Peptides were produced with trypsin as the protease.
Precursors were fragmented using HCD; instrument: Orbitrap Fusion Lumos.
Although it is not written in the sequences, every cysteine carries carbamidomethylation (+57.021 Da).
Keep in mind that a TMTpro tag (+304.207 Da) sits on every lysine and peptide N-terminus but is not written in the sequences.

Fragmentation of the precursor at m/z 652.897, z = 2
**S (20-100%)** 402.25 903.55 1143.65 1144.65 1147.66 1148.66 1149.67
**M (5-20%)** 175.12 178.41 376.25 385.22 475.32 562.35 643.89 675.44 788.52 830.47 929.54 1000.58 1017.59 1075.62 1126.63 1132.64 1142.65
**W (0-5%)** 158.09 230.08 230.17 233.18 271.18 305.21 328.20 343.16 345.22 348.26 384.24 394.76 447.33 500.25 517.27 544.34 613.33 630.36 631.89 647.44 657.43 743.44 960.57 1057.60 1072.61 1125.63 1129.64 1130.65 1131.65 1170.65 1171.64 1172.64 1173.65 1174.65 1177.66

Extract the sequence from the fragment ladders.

Precursor at m/z 652.897 and 2+, hence neutral mass 1303.779 Da.

Beginning at water plus a proton (19.018), read the y ions from the C-terminus:
y1 175.12: +156.10 = R
y3 345.22: +170.10 = a gap that fits A + V, or G + L/I (order open)
y4 402.25: +57.03 = G
y5 517.27: +115.02 = D
y6 630.36: +113.09 = L/I
y7 743.44: +113.08 = L/I
y8 830.47: +87.03 = S
y9 929.54: +99.07 = V
Gap between the last y ion and the whole peptide (MH+): 375.25 = A with the terminal +304.21

b series (read from the N-terminus; start 1.007, a proton):
b1 376.25: +375.24 = A with the terminal +304.21
b2 475.32: +99.07 = V
b3 562.35: +87.03 = S
b4 675.44: +113.09 = L/I
b5 788.52: +113.08 = L/I
b6 903.55: +115.03 = D
b7 960.57: +57.02 = G
b8 1017.59: +57.02 = G
Step from the final b ion to the whole peptide (MH+ - H2O): 269.19 = a gap that fits L/I + R (order open)

The complement of y 175.12 lies 113.08 from b 1017.59: L/I

The matching peptide is AVSLLDGGLR; 1303.778 Da is its calculated mass. Telling L from I takes more than these masses.

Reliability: 0.99
Fragment ions: 402.25 [y4], 903.55 [b6], 376.25 [b1], 175.12 [y1], 675.44 [b4], 929.54 [y9], 1017.59 [b8], 475.32 [b2], 830.47 [y8], 562.35 [b3], 788.52 [b5], 643.89 [p-H2O²⁺], 385.22 [y4-NH3], 271.18 [y2-NH3], 517.27 [y5], 158.09 [y1-NH3], 657.43 [b4-H2O], 500.25 [y5-NH3], 305.21 [whole tag], 630.36 [y6], 348.26 [a1], 960.57 [b7], 743.44 [y7], 328.20 [y3-NH3], 544.34 [b3-H2O], 647.44 [a4], 343.16 [internal LDGG], 447.33 [a2], 345.22 [y3], 230.08 [internal DGG], 613.33 [y6-NH3], 384.24 [y4-H2O]